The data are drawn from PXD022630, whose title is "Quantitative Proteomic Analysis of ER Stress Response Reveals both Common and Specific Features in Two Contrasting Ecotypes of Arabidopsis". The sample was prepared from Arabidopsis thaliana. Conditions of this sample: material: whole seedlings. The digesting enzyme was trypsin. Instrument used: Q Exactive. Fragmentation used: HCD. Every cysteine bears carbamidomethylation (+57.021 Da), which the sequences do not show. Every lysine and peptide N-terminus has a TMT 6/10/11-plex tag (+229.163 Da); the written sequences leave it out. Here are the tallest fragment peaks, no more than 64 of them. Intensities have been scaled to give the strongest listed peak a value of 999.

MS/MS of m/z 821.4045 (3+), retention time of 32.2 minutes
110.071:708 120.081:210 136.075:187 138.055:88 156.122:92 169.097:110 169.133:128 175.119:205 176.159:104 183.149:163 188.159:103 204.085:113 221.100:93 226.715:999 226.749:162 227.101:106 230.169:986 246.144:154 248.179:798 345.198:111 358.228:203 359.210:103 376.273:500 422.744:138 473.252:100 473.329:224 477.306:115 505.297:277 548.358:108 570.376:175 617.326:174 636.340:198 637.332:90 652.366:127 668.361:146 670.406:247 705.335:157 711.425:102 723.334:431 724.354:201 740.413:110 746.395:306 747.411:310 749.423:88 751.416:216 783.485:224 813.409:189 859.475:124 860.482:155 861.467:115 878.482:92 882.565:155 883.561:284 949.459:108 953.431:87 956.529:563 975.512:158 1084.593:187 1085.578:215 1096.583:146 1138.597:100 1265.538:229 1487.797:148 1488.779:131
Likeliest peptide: NEYSPESDGGLGAPLGGNFPVR
Reliability: very high, 99%
Alternative assignments: -
Mods: only the fixed ones
Theoretical neutral mass: 2461.2077 Da
Precursor mass error: -6.5 ppm
Explained intensity: 32%
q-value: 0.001
Observed mass: 2461.192 Da
Residues the ladder does not order: N1-E2, P5-E6, S7-G10, G12-A13, G17-V21
Ions assigned: 230.169 = tag ion; 956.529 = y9; 723.334 = b4; 746.395 = y7; 1265.538 = b10; 120.081 = immonium F; 175.119 = y1; 636.340 = b3; 813.409 = y17-NH3++; 1084.593 = y11; 136.075 = immonium Y; 705.335 = b4-H2O; 859.475 = y8; 861.467 = y18-H2O++; 345.198 = y6++; 949.459 = b6; 473.252 = b2